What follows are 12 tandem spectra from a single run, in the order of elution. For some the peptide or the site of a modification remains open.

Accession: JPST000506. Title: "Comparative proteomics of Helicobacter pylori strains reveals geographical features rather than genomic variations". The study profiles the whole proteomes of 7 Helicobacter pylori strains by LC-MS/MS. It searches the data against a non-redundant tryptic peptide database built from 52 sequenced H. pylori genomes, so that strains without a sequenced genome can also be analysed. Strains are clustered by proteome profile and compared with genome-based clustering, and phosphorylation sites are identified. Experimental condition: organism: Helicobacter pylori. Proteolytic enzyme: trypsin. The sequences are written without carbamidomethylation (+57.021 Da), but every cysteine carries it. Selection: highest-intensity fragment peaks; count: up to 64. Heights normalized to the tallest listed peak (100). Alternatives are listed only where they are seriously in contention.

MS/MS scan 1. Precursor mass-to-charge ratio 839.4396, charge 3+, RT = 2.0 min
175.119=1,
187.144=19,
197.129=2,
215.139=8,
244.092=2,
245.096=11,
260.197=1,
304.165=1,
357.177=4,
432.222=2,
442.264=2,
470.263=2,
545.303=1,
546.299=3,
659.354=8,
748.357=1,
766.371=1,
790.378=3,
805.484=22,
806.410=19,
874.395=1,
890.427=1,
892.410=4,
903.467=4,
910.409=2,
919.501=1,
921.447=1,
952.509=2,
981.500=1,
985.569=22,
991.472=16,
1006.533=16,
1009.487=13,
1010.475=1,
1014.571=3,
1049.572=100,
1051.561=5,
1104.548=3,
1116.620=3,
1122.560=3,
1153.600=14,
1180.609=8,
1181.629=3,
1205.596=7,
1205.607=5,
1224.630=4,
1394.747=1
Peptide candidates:
* TLTSSFESGVITLMPM[Oxidation]PSFTLIK: 99%
Modifications: oxidation on M16; Formula: C114H186N24O35S2; Share of listed intensity explained: 69%; Residues the ladder does not order: T1-L2, T3-E7, S8-G9, T12-L13, P17-T20, I22-K23
Peak identities: 187.14 = y3^2+, 197.13 = b2-H2O, 215.14 = b2, 245.10 = int PM[Oxidation], 260.20 = y2, 748.36 = b7-H2O, 766.37 = b7, 805.48 = y7, 892.41 = b9-H2O, 910.41 = b9, 952.51 = y8, 985.57 = y9-CH4SO, 991.47 = b10-H2O, 1009.49 = b10, 1049.57 = y9, 1104.55 = b11-H2O, 1116.62 = y10-CH4SO, 1122.56 = b11, 1180.61 = y10, 1205.61 = b12-H2O, 1394.75 = y12

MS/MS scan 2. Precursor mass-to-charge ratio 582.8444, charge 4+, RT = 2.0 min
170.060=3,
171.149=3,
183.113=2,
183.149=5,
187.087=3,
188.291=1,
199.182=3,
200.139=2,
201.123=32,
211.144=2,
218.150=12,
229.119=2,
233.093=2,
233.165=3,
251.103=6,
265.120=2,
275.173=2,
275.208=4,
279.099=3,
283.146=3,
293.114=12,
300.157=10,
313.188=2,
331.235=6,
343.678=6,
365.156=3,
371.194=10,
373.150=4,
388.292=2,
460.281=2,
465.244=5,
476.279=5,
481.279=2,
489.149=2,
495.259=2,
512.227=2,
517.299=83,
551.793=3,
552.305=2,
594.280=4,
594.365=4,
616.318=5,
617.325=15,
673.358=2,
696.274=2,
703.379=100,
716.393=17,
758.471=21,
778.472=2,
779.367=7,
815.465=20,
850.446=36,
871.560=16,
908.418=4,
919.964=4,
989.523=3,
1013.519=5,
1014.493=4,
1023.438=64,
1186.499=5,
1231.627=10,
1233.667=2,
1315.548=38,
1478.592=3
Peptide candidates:
* IPLNEHGLLDLEILEQILKK: 90%
Modifications: none; Formula: C107H182N26O31; Share of listed intensity explained: 8%; Residues the ladder does not order: I1-P2, L3-D10, L11-I13, E15-I17
Peak identities: 183.15 = a2, 211.14 = b2, 275.21 = y2, 388.29 = y3, 551.79 = b10^2+, 758.47 = y6, 871.56 = y7
Apparently also in the isolation window: DLVYEANEDYEHFWGELAK (4+), giving 218.15 = y2, 229.12 = b2, 331.24 = y3, 517.30 = y5, 703.38 = y6, 850.45 = y7

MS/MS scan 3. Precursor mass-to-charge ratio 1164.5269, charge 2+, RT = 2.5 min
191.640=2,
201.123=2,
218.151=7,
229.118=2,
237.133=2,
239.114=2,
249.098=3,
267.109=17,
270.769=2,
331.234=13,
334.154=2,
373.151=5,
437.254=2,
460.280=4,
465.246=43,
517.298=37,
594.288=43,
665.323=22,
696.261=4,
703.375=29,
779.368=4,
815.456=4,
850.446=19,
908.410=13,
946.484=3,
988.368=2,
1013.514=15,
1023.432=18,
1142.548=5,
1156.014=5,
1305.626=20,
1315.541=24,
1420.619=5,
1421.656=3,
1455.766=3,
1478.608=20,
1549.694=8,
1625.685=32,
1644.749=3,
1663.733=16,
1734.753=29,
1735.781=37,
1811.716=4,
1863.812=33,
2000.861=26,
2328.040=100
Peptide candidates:
* DLVYEANEDYEHFWGELAK: 90%
Modifications: none; Formula: C107H146N24O35; Share of listed intensity explained: 43%; Residues the ladder does not order: D1-L2, Y4-H12, A18-K19
Peak identities: 201.12 = a2, 218.15 = y2, 229.12 = b2, 331.23 = y3, 373.15 = int WGE, 460.28 = y4, 517.30 = y5, 703.38 = y6, 850.45 = y7, 1156.01 = p-NH3^2+, 1478.61 = b12, 1625.69 = b13, 2000.86 = y16, 2328.04 = p

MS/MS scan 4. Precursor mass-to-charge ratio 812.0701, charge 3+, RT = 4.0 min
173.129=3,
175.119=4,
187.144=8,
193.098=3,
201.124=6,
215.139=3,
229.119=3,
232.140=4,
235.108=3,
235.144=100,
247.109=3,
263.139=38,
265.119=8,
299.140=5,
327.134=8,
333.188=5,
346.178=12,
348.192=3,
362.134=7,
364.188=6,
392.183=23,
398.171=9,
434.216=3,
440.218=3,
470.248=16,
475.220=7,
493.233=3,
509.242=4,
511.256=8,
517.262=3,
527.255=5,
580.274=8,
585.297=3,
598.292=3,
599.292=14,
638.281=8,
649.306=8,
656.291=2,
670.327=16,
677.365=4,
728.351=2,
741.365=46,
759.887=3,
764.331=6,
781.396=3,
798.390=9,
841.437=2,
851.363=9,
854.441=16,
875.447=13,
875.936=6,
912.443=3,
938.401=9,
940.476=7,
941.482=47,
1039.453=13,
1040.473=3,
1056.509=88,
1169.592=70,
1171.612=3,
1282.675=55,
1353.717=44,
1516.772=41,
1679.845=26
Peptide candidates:
* YVEYSLYYALIDSLAAEHSAR: 99%
Modifications: none; Formula: C112H164N26O35; Share of listed intensity explained: 80%; Residues the ladder does not order: Y1-V2, S5-L6, S19-A20
Peak identities: 173.13 = int SL-CO, 175.12 = y1, 201.12 = int SL, 229.12 = int VE, 235.11 = int YA, 235.14 = a2, 263.14 = b2, 299.14 = int YY-CO, 327.13 = int YY, 333.19 = y3, 348.19 = int YAL, 364.19 = a3, 392.18 = b3, 398.17 = int YYA, 440.22 = int LYY, 470.25 = y4, 493.23 = int EYSL, 511.26 = int LYYA, 527.26 = int YSLY, 585.30 = y11^2+, 599.29 = y5, 670.33 = y6, 677.37 = y13^2+, 741.37 = y7, 854.44 = y8, 940.48 = y17^2+, 941.48 = y9, 1056.51 = y10, 1169.59 = y11, 1282.68 = y12, 1353.72 = y13, 1516.77 = y14, 1679.85 = y15

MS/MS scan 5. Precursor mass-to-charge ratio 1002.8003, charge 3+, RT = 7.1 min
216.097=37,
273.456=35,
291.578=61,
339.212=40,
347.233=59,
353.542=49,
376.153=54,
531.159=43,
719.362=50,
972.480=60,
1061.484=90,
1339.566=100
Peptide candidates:
* DLM[Oxidation]LQNQIFSFVSQYDNNNQDESLK: 90%
Modifications: oxidation on M3; Formula: C129H196N34O47S; Share of listed intensity explained: 66%; Residues the ladder does not order: D1-M3, L4-I8, F9-Q14, Y15-D16, Q20-E22, S23-K25
Peak identities: 216.10 = int SQ, 347.23 = y3, 376.15 = b3, 719.36 = y6, 972.48 = b8, 1061.48 = y9, 1339.57 = y11

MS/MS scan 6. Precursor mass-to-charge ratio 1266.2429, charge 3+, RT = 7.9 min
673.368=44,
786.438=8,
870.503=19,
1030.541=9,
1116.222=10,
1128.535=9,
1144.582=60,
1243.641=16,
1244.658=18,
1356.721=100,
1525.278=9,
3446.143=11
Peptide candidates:
* TTDM[Oxidation]TNMCM[Oxidation]FDGYTHYLNLVLVNCPIELSGVR: 20%
* TTDM[Oxidation]TNM[Oxidation]CMFDGYTHYLNLVLVNCPIELSGVR: 20%
* TTDMTNM[Oxidation]CM[Oxidation]FDGYTHYLNLVLVNCPIELSGVR: 20%
The fragments leave the site open.
Peak identities for the leading candidate: 870.50 = y8, 1030.54 = y9, 1144.58 = y10, 1243.64 = y11, 1356.72 = y12

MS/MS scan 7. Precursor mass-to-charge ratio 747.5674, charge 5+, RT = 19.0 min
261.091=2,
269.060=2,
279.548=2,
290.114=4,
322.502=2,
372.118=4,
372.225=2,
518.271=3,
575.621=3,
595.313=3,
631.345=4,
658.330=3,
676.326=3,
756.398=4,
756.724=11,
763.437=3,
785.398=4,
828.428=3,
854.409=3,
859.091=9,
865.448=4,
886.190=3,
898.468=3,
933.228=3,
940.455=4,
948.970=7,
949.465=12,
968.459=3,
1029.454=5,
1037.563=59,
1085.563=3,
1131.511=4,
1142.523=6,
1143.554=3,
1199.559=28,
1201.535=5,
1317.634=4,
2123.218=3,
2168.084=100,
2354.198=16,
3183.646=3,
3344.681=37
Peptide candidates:
* EMEPLYHFLGYSVGTITASVRDDDERLEIYSK: 90%
Modifications: none; Formula: C166H253N41O55S; Share of listed intensity explained: 72%; Residues the ladder does not order: E1-M2, P4-Y11, S12-V13, G14-I16, T17-A18, S19-D24, E25-K32
Peak identities: 261.09 = b2, 575.62 = y14^3+, 785.40 = y21^3+, 854.41 = y14-NH3^2+, 940.46 = y16-NH3^2+, 948.97 = y16^2+, 949.47 = y16^2+ iso1, 1029.45 = b8-H2O, 1037.56 = y8, 1199.56 = b10-H2O, 2168.08 = y19, 2354.20 = y21, 3344.68 = y29

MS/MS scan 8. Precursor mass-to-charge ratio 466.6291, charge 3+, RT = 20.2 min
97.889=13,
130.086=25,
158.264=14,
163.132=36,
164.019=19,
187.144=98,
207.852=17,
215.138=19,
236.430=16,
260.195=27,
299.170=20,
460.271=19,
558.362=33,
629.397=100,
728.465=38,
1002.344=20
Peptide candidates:
* TLVATLAVALNALK: 90%
Modifications: none; Formula: C64H116N16O18; Share of listed intensity explained: 70%; Residues the ladder does not order: T1-L2, V3-A7, L10-A12, L13-K14
Peak identities: 130.09 = y1-NH3, 187.14 = a2, 215.14 = b2, 260.20 = y2, 299.17 = int ALN, 558.36 = y5, 629.40 = y6, 728.47 = y7

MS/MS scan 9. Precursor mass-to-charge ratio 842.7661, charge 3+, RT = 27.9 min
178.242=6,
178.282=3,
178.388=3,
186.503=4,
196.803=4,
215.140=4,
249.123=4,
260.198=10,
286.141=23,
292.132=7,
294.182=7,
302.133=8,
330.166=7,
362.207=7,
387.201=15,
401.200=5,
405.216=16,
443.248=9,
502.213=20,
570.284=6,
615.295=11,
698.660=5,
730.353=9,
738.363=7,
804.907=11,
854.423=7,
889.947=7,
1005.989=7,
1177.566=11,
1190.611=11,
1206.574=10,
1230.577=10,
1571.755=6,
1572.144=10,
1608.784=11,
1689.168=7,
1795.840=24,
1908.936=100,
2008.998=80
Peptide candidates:
* LGFSITEAVDGEDGLNKLEMLFK: 90%
Modifications: none; Formula: C113H180N26O37S; Share of listed intensity explained: 35%; Residues the ladder does not order: L1-S4, T6-E7, D10-L21
Peak identities: 292.13 = int GFS, 294.18 = y2, 302.13 = int TEA, 387.20 = b4-H2O, 405.22 = b4, 804.91 = y14^2+, 854.42 = y15^2+, 889.95 = y16^2+, 1190.61 = b22^2+, 1608.78 = y14, 2009.00 = y18
Apparently also in the isolation window: LGDTDLIAEVEHDYTIYGEELK (3+), giving 260.20 = y2, 286.14 = b3, 502.21 = b5, 1795.84 = y15, 1908.94 = y16

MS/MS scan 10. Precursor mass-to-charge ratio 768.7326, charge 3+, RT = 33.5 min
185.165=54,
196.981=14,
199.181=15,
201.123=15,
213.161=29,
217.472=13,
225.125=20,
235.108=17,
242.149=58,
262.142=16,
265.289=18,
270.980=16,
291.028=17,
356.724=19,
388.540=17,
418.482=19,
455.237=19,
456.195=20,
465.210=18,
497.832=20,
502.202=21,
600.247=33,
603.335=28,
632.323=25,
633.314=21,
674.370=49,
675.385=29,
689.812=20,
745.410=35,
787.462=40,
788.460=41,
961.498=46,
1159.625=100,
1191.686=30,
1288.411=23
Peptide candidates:
* IQLDM[Oxidation]VSWGVGSDLLADIIDK: 90%
Modifications: oxidation on M5; Formula: C102H166N24O34S; Share of listed intensity explained: 32%; Residues the ladder does not order: I1-Q2, L3-V10, G11-L14, D17-I19, D20-K21
Peak identities: 225.13 = b2-NH3, 242.15 = b2, 262.14 = y2, 603.34 = y5, 674.37 = y6, 787.46 = y7, 1159.63 = y11

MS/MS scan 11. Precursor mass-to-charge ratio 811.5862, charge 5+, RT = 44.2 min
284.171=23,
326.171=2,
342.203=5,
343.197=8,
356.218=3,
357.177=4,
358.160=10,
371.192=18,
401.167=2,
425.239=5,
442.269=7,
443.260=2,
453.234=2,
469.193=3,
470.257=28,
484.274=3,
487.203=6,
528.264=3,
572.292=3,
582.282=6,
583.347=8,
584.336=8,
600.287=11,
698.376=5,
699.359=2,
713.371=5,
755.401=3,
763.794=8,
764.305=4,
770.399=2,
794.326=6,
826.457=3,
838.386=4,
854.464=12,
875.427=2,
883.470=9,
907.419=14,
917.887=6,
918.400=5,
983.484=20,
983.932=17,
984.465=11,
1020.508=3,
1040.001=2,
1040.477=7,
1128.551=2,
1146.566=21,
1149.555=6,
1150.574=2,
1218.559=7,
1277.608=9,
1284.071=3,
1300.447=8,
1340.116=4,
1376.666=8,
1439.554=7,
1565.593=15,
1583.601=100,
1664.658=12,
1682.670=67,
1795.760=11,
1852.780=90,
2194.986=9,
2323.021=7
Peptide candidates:
* GAEIVLDGVEYMVLELEDILGIVGSGSCCHTNSHDHK: 99%
Modifications: only the fixed ones; Formula: C172H273N47O60S3; Share of listed intensity explained: 72%; Residues the ladder does not order: G1-I4, E10-Y11, L14-E15, E17-L20, G26-H30, T31-D35, H36-K37
Peak identities: 284.17 = y2, 342.20 = int EIV, 343.20 = a4, 356.22 = int LEL, 358.16 = int LED, 371.19 = b4, 401.17 = int DGVE, 442.27 = a5, 470.26 = b5, 487.20 = int ELED, 583.35 = b6, 698.38 = b7, 755.40 = b8, 763.79 = y13^2+, 838.39 = y7, 854.46 = b9, 917.89 = y17-H2O^2+, 1128.55 = b11-H2O, 1146.57 = b11, 1218.56 = y22^2+, 1277.61 = b12, 1376.67 = b13, 1439.55 = y12, 1565.59 = y14-H2O, 1583.60 = y14, 1664.66 = y15-H2O, 1682.67 = y15, 1795.76 = y16, 1852.78 = y17, 2323.02 = y21

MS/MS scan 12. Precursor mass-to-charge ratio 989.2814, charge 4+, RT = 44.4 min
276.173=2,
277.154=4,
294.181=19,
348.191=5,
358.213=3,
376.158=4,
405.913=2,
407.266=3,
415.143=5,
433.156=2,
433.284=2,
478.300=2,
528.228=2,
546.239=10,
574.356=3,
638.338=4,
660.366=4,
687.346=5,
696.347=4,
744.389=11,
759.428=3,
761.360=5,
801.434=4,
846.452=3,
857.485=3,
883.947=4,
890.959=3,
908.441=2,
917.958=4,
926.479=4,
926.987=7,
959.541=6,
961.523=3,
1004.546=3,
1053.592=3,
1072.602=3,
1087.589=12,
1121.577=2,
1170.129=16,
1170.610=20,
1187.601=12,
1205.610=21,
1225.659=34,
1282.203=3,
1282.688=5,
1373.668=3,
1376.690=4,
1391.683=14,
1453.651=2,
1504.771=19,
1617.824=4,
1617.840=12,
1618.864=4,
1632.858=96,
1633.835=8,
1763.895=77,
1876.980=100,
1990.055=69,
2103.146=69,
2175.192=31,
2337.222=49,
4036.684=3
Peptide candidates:
* ESTDISKPIFSWILYALLLMGFFISARSVCTLFK: 90%
Modifications: only the fixed ones; Formula: C188H289N41O48S2; Share of listed intensity explained: 80%; Residues the ladder does not order: E1-D4, S6-K7, P8-S11, G21-T31, F33-K34
Peak identities: 277.15 = y2-NH3, 294.18 = y2, 348.19 = int IFS, 358.21 = int PIF, 407.27 = y3, 415.14 = b4-H2O, 433.16 = b4, 528.23 = b5-H2O, 546.24 = b5, 687.35 = b12-H2O^2+, 696.35 = b12^2+, 761.36 = b7, 890.96 = b15^2+, 917.96 = b16-NH3^2+, 926.48 = b16^2+, 926.99 = b16^2+ iso1, 1087.59 = y19^2+, 1187.60 = b11-H2O, 1205.61 = b11, 1225.66 = y21^2+, 1282.20 = y22^2+, 1373.67 = b12-H2O, 1391.68 = b12, 1504.77 = b13, 1617.84 = b14, 1632.86 = y14, 1763.90 = y15, 1876.98 = y16, 1990.06 = y17, 2103.15 = y18, 2337.22 = y20